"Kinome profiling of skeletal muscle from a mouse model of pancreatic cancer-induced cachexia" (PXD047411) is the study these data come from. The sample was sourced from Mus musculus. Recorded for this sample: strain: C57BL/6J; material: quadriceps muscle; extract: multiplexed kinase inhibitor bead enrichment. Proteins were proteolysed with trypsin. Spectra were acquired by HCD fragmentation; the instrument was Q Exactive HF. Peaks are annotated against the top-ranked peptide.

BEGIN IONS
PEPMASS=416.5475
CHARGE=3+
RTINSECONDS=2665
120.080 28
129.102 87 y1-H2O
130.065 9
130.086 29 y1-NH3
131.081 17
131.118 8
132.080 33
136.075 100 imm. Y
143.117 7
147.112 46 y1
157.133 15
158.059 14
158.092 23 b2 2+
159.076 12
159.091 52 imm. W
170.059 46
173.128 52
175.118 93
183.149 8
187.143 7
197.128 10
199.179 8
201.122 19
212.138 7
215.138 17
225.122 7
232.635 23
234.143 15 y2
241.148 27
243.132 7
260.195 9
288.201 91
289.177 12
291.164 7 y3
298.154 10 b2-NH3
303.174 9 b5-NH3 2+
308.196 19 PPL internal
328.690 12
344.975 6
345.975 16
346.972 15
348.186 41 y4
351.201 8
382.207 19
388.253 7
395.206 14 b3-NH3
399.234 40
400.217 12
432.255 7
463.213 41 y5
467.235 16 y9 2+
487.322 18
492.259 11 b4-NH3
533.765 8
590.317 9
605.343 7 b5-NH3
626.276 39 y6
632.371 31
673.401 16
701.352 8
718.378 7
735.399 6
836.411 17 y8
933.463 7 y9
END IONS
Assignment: WKPPLYDGGSK, probability 90%
Mods: none; Molecular formula: C59H86N14O16; Share of listed intensity explained: 41%; Bond coverage: 8 of 10; From protein: Titin (Ttn, A2ASS6); Residues: 16389-16399; Residues whose order the peaks leave open: W1-K2, P4-L5